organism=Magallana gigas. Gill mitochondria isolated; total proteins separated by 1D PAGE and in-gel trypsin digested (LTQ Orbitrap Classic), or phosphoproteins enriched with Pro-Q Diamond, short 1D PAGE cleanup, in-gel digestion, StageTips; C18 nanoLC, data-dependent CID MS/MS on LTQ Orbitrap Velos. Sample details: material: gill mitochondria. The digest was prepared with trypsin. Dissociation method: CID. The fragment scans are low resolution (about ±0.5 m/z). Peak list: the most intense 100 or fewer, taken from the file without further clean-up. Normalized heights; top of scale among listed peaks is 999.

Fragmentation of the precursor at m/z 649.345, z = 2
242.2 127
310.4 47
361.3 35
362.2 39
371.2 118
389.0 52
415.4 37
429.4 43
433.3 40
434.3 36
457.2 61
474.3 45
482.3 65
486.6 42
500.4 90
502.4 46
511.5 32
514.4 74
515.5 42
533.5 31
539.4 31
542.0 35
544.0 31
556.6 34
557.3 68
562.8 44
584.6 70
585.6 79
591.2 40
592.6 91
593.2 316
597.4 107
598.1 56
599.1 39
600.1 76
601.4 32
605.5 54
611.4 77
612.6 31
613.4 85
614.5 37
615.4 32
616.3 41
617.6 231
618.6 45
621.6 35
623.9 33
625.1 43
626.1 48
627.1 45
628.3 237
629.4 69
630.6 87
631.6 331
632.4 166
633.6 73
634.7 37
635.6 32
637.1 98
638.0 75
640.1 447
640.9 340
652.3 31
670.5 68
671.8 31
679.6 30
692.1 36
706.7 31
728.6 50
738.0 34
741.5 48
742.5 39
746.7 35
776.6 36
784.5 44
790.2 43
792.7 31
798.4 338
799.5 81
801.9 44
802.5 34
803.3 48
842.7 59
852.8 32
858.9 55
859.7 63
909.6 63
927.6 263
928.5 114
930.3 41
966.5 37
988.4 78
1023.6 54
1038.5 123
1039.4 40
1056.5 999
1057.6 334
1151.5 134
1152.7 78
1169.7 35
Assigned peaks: b2 at 242.2, b3 at 371.2, y3 at 457.2, b4-H2O at 482.3, b4 at 500.4, y4 at 514.4, b5 at 557.3, y10²⁺ at 593.2, y5 at 628.3, y5 iso1 at 629.4, parent-H2O²⁺ at 640.1, b6-H2O at 652.3, b6 at 670.5, b7 at 784.5, y7 at 798.4, y7 iso1 at 799.5, y8 at 927.6, y8 iso1 at 928.5, y9-H2O at 1038.5, y9 at 1056.5, y9 iso1 at 1057.6, b10 at 1151.5, b10 iso1 at 1152.7
Peptide call: LKEEGINGFYK, very high, 99%
Formula: C60H92N14O18
Bond coverage: 9 of 10
Observed mass: 1296.675 Da
Termini: one end was not made by the enzyme